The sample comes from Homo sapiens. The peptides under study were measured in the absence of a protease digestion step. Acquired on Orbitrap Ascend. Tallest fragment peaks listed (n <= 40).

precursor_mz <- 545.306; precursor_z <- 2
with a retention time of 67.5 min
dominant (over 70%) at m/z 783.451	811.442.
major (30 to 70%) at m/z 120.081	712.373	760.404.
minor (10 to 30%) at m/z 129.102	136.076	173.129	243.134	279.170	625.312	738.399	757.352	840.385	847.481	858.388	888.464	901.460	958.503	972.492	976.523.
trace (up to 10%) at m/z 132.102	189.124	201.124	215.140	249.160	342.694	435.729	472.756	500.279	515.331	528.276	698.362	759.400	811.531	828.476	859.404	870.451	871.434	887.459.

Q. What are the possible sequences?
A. IEARNQVFL
Posterior probability: 99%

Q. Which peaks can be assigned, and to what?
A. {"immonium F": 120.081, "y1+": 132.102, "a2+": 215.140, "b2+": 243.134, "y2+": 279.170, "b6+": 712.373, "a7+": 783.451, "b7+": 811.442, "y7+": 847.481, "b8+": 958.503, "y8+": 976.523}
Probably co-isolated: KLMDHIYAV/2 at m/z 545.29, with y2+ 189.124, b5+ 625.312, b6+ 738.399, b7+ 901.460, b8+ 972.492